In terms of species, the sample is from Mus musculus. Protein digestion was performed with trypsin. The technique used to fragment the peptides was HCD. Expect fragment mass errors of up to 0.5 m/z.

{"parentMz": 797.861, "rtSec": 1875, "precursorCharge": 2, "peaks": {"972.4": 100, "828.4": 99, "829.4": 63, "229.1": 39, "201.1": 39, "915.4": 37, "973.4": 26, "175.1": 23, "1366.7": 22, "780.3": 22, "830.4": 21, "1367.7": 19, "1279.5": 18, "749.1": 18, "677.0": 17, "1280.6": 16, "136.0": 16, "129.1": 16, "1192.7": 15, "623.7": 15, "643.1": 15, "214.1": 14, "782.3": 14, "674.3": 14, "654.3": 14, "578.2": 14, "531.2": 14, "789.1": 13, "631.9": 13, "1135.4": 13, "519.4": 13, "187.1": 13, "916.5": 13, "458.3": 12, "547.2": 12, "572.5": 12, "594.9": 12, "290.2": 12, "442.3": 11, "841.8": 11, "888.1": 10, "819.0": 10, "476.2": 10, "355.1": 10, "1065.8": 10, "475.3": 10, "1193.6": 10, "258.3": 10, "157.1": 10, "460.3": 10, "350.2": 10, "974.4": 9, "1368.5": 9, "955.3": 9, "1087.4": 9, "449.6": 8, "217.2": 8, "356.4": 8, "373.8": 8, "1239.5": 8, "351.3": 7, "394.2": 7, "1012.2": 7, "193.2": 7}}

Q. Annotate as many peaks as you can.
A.
* 136.0 = Imm-Y
* 157.1 = y1-18
* 175.1 = y1
* 201.1 = a2
* 229.1 = b2
* 290.2 = y2
* 442.3 = b5-18
* 458.3 = y8^2
* 460.3 = b5
* 476.2 = y3
* 674.3 = y5
* 789.1 = parent-18^2
* 828.4 = y7
* 829.4 = y7 M+1
* 915.4 = y8
* 916.5 = y8 M+1
* 972.4 = y9
* 973.4 = y9 M+1
* 1135.4 = y10
* 1192.7 = y11
* 1193.6 = y11 M+1
* 1279.5 = y12
* 1280.6 = y12 M+1
* 1366.7 = y13
* 1367.7 = y13 M+1

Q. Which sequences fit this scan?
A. VESSGYGSPGPTWDR (secure)

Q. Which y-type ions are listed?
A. y1, y2, y3, y5, y7, y8, y9, y10, y11, y12 and y13.